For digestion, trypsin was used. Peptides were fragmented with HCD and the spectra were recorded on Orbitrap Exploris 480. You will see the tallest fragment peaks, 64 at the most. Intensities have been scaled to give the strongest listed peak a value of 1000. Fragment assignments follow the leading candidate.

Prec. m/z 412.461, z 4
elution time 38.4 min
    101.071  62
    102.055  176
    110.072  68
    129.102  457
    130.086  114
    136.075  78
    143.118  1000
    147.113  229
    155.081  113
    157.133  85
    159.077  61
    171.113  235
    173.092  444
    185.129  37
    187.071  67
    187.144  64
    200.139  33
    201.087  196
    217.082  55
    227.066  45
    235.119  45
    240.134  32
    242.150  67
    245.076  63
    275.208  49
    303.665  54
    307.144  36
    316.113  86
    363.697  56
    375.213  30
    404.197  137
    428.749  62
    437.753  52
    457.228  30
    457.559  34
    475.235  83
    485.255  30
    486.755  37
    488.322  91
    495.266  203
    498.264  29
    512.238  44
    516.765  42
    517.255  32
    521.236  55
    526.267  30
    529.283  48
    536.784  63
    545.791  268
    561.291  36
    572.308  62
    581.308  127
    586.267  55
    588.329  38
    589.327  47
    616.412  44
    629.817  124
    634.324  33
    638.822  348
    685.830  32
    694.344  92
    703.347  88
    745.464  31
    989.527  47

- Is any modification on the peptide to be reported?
  No.

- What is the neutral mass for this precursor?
  The value is 1645.815 Da, the product of (m/z − 1.00728) and 4.

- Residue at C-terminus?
  Lysine (K).

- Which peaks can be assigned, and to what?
  147.113: y1; 275.208: y2; 488.322: y5; 616.412: y6; 745.464: y7; 437.753: y8++; 989.527: y9; 495.266: y9++; 545.791: y10++; 581.308: y11++; 638.822: y12++; 703.347: y13++; 171.113: b2; 242.150: b3; 129.102: y1-H2O; 130.086: y1-NH3; 428.749: y8-H2O++; 486.755: y9-NH3++; 536.784: y10-H2O++; 572.308: y11-H2O++; 629.817: y12-H2O++; 694.344: y13-H2O++; 143.118: a2; 155.081: internal AT-H2O; 157.133: internal LA-CO; 159.077: internal DA-CO; 173.092: internal AT; 185.129: internal LA; 187.071: internal DA; 200.139: internal KA; 201.087: internal AE; 217.082: internal TD; 227.066: internal ED-H2O; 245.076: internal ED; 316.113: internal AED; 102.055: imm(E)

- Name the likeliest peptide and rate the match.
  GLAEDATDEEKAAAKK (confidence 99%)

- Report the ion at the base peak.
  The signal at m/z 143.118 corresponds to a2, namely the first 2 residues (GL), charge 1+, minus CO.

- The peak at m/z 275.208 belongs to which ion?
  It is y2 at m/z 275.208: the last 2 residues (KK), charge 1+.

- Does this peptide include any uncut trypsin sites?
  Uncut after K11 and K15; total 2.

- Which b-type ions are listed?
  b2 and b3.